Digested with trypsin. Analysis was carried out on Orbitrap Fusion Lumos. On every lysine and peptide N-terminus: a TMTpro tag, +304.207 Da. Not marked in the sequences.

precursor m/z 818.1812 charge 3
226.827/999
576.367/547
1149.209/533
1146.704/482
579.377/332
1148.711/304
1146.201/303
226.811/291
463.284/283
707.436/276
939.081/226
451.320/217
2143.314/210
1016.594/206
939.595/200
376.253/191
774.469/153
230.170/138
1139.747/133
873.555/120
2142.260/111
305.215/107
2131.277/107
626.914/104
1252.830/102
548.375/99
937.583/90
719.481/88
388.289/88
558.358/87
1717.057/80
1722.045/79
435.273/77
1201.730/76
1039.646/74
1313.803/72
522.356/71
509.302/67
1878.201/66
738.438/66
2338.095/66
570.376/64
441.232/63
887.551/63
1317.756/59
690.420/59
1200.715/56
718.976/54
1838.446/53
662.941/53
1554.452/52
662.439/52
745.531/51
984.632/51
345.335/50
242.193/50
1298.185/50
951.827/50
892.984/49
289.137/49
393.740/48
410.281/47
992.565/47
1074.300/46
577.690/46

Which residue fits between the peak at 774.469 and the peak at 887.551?
The gap comes to 113.082. The residue that fits is leucine or isoleucine (L/I), residue mass 113.084.

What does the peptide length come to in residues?
15 residues.

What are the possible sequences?
ASLPTIELALKQGAK, probability 99%

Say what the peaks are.
305.215,intact tag
376.253,b1
441.232,int. PTIE
451.320,y1
463.284,b2
522.356,y2
548.375,a3
558.358,b3-H2O
570.376,y5(2+)
576.367,b3
579.377,y3
626.914,y6(2+)
662.439,y7(2+)
662.941,y7(2+) M+1
690.420,y4-NH3
707.436,y4
718.976,y8(2+)
719.481,y8(2+) M+1
774.469,b5
873.555,b11(2+)
887.551,b6
937.583,b12(2+)
939.081,y12(2+)
1016.594,b7
1139.747,y5
1200.715,b9
1252.830,y6
1313.803,b10

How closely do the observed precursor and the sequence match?
Computed m/z 818.1822, giving -1.2 ppm error.

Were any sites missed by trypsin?
The missed-cleavage count is 1, with no cut after K11.